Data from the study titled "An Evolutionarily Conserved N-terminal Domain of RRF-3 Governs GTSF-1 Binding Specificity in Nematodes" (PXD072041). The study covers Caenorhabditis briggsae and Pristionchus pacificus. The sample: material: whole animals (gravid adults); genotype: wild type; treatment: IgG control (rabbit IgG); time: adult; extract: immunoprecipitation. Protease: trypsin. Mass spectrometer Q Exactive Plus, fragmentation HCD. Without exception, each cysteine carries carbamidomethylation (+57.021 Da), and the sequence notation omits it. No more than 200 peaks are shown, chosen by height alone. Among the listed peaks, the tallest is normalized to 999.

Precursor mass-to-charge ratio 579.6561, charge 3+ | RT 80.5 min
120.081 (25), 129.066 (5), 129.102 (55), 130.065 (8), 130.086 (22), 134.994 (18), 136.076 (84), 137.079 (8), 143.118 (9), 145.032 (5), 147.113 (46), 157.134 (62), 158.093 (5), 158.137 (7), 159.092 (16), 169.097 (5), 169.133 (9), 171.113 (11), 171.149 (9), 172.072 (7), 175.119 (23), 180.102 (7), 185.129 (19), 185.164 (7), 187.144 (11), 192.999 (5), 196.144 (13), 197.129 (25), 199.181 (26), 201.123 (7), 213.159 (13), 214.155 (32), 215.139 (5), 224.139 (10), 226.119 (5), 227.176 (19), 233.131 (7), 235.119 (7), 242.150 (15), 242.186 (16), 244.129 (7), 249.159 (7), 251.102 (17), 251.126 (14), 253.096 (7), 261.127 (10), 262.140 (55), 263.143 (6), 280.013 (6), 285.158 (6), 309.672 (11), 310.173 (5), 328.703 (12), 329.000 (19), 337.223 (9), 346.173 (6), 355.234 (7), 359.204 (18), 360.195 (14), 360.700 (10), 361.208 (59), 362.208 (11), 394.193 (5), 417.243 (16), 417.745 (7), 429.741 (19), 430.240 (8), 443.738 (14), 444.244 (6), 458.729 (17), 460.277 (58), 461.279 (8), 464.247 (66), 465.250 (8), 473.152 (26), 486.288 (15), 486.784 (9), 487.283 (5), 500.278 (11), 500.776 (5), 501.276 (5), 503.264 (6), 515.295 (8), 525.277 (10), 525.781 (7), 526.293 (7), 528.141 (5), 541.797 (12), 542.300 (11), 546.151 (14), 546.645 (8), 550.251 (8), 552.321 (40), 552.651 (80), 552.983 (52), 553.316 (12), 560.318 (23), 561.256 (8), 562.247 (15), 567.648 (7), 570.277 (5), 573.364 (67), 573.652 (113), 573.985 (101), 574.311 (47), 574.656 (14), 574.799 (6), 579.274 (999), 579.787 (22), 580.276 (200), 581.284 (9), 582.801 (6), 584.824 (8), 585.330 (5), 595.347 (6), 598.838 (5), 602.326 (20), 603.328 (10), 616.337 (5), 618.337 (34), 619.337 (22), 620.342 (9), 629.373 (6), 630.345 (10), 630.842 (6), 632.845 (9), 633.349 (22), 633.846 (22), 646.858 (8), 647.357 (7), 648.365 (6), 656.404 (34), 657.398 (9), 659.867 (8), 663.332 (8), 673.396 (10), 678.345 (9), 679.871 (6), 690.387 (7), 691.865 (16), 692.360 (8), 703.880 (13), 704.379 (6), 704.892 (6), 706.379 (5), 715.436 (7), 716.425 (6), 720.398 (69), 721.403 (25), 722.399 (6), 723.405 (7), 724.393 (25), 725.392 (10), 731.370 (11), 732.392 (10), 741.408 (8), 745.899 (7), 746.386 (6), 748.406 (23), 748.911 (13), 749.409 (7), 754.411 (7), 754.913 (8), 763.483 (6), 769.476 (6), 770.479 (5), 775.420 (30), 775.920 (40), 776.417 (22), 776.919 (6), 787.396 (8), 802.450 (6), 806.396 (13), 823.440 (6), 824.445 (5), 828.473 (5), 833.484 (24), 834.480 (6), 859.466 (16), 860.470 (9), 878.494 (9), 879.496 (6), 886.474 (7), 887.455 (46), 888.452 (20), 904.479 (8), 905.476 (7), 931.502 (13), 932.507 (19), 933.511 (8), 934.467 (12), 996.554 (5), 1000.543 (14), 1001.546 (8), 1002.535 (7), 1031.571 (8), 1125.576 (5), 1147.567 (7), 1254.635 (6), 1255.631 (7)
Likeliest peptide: QLLKEEYLM(+15.99)IVVDK
P(correct): 0.99
Next best: none in contention
PTMs: oxidation on M9; Backbone bonds with an ion: 12 of 13; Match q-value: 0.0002; Protein: RNA helicase (WBGene00100404, A0A2A6BNM1); Protein positions: 589-602; Observed mass: 1735.946 Da; Order not fixed by the main ion series: Q1-L2
Identified fragments: y1-H2O at 129.102; y1-NH3 at 130.086; imm(Y) at 136.076; imm(Y) isotope at 137.079; y1 at 147.113; a2 at 214.155; b2-H2O at 224.139; b2 at 242.150; y2-H2O at 244.129; y2 at 262.140; y2 isotope at 263.143; b3-H2O at 337.223; b3 at 355.234; int(M(+15.99)IV) at 360.195; y3 at 361.208; y3 isotope at 362.208; y7++ at 417.243; y7++ isotope at 417.745; b7-H2O++ at 443.738; b7-H2O++ isotope at 444.244; y4 at 460.277; y4 isotope at 461.279; b8-H2O++ at 500.278; b8-H2O++ isotope at 500.776; b8-H2O++ 2nd isotope at 501.276; int(KEEY) at 550.251; y5 at 573.364; prec-H2O+++ at 573.652; prec-H2O+++ isotope at 573.985; b9++ at 582.801; b5-NH3 at 595.347; b10-H2O++ at 630.345; b10-H2O++ isotope at 630.842; y11-CH4SO++ at 659.867; b11-H2O++ at 679.871; y11++ at 691.865; y11++ isotope at 692.360; y6 at 720.398; y6 isotope at 721.403; b6-H2O at 723.405; b6-NH3 at 724.393; b6-NH3 isotope at 725.392; b6 at 741.408; y12++ at 748.406; y12++ isotope at 748.911; y12++ 2nd isotope at 749.409; y7 at 833.484; y7 isotope at 834.480; b7-H2O at 886.474; b7-NH3 at 887.455; b7-NH3 isotope at 888.452; b7 at 904.479; b7 isotope at 905.476; b8-NH3 at 1000.543; b8-NH3 isotope at 1001.546; y9 at 1125.576; b9-NH3 at 1147.567; y10 at 1254.635; y10 isotope at 1255.631